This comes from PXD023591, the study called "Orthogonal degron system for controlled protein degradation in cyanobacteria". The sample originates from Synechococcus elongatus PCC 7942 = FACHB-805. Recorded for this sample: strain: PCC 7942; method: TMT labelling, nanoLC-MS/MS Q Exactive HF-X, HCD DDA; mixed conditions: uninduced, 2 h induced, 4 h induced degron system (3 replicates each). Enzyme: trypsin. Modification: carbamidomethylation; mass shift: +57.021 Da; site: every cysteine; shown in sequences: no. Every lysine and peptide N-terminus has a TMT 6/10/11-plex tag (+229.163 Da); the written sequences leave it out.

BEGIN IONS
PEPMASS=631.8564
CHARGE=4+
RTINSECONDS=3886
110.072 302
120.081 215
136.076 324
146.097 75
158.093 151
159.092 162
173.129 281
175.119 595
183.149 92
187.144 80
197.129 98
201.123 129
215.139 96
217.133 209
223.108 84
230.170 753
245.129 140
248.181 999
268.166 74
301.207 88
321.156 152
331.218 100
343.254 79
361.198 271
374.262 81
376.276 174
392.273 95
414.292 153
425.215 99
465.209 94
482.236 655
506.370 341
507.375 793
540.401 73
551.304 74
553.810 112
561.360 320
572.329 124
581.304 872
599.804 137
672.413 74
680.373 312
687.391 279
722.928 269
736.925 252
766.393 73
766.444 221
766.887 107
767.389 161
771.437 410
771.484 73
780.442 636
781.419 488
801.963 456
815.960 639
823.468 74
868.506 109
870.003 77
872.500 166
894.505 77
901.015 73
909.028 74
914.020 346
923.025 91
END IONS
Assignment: TYGTNAIRPIGVSAITVVGSYR
How sure: 99%
Chemical formula: C110[13C]4H187N30[15N]O33
Explained intensity: 56%
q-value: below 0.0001
Protein: Uncharacterized protein (Synpcc7942_1434, Q31NA5)
Taxon: Synechococcus elongatus
Neutral mass: 2523.396 Da
What each peak is:
581.304,y5
230.170,intact tag
482.236,y4
815.960,b14++
780.442,b13++
175.119,y1
781.419,y7
771.437,b13-H2O++
914.020,b16-H2O++
136.076,Y immonium
680.373,y6
173.129,int(TV-CO)
687.391,b11++
736.925,b12++
872.500,b15++
321.156,y2-NH3
158.093,y1-NH3
201.123,int(TV)
553.810,b8++
331.218,b1
425.215,y3
197.129,int(IT-H2O)
215.139,int(IT)
465.209,y4-NH3
923.025,b16++
187.144,int(IT-CO)
894.505,y8
268.166,int(PIG)
551.304,b3
766.393,b5